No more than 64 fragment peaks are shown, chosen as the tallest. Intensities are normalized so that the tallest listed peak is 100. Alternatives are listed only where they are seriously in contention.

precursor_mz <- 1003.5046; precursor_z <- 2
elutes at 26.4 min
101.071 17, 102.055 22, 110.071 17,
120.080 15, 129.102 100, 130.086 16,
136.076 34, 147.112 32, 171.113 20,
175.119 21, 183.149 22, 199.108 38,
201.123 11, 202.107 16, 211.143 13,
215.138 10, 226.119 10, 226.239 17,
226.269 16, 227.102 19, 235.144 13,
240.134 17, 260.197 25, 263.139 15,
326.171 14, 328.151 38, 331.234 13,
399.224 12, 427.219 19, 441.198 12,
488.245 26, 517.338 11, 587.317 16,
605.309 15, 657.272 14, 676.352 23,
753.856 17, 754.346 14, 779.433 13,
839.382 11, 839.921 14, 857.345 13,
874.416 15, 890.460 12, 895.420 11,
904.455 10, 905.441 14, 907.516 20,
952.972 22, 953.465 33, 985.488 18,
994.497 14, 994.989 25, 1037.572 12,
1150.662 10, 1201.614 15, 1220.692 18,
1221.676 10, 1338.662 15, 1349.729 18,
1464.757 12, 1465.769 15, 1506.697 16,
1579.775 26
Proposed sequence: TPEVDDEALEKFDK(+58.01)ALK
Conf.: moderate
Measured neutral mass: 2004.995 Da
Ion assignments:
102.055,immonium E
120.080,immonium F
129.102,y1-H2O
130.086,y1-NH3
147.112,y1
171.113,a2
199.108,b2
260.197,y2
326.171,int. PEV
328.151,b3
331.234,y3
399.224,a4
427.219,b4
441.198,int. PEVD
517.338,y4
657.272,b6
779.433,y6
839.921,y14 2+
857.345,b8
904.455,y15 2+
907.516,y7
952.972,y16 2+
994.497,precursor-H2O 2+
994.989,precursor-NH3 2+
1220.692,y10
1349.729,y11
1464.757,y12
1465.769,y12 isotope
1579.775,y13

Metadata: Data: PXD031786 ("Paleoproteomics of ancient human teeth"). The biological source of the sample is Homo sapiens. Recorded for this sample: material: ancient tooth. Protein digestion was performed with trypsin. Acquisition instrument: Orbitrap Exploris 480.